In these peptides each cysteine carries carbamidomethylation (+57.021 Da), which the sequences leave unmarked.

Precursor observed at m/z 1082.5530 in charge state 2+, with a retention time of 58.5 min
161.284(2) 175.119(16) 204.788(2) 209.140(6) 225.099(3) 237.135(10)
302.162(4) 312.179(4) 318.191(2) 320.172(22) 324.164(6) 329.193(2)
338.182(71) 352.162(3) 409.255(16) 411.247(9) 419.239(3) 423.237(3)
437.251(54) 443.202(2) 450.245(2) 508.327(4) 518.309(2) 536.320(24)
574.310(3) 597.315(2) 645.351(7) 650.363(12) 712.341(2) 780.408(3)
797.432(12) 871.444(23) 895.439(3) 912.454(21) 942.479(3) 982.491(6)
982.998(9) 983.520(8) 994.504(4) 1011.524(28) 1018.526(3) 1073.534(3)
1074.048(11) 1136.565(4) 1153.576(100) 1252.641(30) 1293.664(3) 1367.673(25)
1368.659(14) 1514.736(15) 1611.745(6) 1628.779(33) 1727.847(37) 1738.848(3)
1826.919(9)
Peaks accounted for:
- 175.12: y1
- 312.18: y2
- 411.25: y3
- 574.31: y4
- 645.35: y5
- 871.44: y7
- 942.48: y8
- 1153.58: y10
- 1252.64: y11
- 1367.67: y12
- 1514.74: y13
- 1628.78: y14
- 1727.85: y15
- 1826.92: y16
- 982.49: y17²⁺
- 338.18: b3
- 437.25: b4
- 536.32: b5
- 650.36: b6
- 797.43: b7
- 912.45: b8
- 1011.52: b9
- 1293.66: b12
- 1611.75: y14-NH3
- 320.17: b3-H2O
- 419.24: b4-H2O
- 518.31: b5-H2O
- 780.41: b7-NH3
- 895.44: b8-NH3
- 994.50: b9-NH3
- 409.26: a4
- 508.33: a5
- 1074.05: prec-NH3²⁺
- 209.14: int. HV-CO
- 225.10: int. SH
- 237.14: int. HV
- 324.16: int. SHV
- 423.24: int. SHVV
- 450.25: int. HVVN
- 983.00: y17²⁺ isotope
Likeliest peptide: LSHVVNFDVPNAPEAYVHR
Estimated confidence: near certain, 99%
Formula: C98H146N28O28; Theoretical neutral mass: 2163.0861 Da; Error: +2.5 ppm; Cleavages seen: 15 of 18; Source protein: DEAD-box ATP-dependent RNA helicase RhpA (deaD, Q1D5I0); Species: Myxococcus xanthus; Observed mass: 2163.091 Da; Order taken from the database: L1-S2, P10-N11, P13-E14

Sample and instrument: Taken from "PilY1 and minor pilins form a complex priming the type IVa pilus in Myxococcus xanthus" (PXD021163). The sample analysed here came from Myxococcus xanthus DK 1622. Experimental condition: strain: DK1622 derivative. Enzyme: trypsin. Data acquired on Q Exactive.